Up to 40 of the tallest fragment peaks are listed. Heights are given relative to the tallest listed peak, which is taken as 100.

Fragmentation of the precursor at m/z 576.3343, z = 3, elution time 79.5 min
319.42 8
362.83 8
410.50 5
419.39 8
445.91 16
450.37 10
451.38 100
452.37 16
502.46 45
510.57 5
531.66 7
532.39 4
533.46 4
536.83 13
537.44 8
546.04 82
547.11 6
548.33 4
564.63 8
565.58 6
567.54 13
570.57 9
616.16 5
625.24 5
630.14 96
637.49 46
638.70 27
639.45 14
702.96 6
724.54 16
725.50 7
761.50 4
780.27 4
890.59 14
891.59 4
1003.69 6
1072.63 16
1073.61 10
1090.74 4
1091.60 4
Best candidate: [+304.2071]-VEEVELSWK[+304.2071] (confidence 0.99)
Formula: C67[13C]14H129N13[15N]4O23 | Backbone bonds with an ion: 5 of 8 | Taxon: Streptomyces venezuelae | Observed mass: 1725.981 Da
Peaks accounted for: 451.38: y(1), 637.49: y(2), 319.42: y(2)++, 724.54: y(3), 362.83: y(3)++, 419.39: y(4)++, 761.50: b(4), 890.59: b(5), 445.91: b(5)++, 1003.69: b(6), 502.46: b(6)++, 1090.74: b(7), 546.04: b(7)++, 410.50: y(4)-H2O++, 1072.63: b(7)-H2O, 536.83: b(7)-H2O++, 630.14: b(8)-H2O++, 570.57: parent-H2O+++, 452.37: y(1) isotope, 725.50: y(3) isotope, 891.59: b(5) isotope, 1073.61: b(7)-H2O isotope, 1091.60: b(7) isotope

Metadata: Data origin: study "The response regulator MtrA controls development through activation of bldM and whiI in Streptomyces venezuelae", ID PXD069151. The sample analysed here came from Streptomyces venezuelae. The study asks how the response regulator MtrA controls development in Streptomyces venezuelae, whose deletion mutant is bald on R2YE but sporulates on MYM agar. Wild-type and mtrA deletion strains were grown on MYM or R2YE (without glucose) agar and compared by TMT-multiplexed proteomics. The sample: strain: NRRL B-65442; material: mycelium from agar colonies; time: 5 days; mixed channels: wild type and mtrA deletion, each on MYM agar and R2YE agar; genome: NZ_CP018074.1. Proteolytic enzyme: trypsin. Setup: Orbitrap Eclipse, CID. Fragment masses are of low resolution, good to about 0.5 m/z.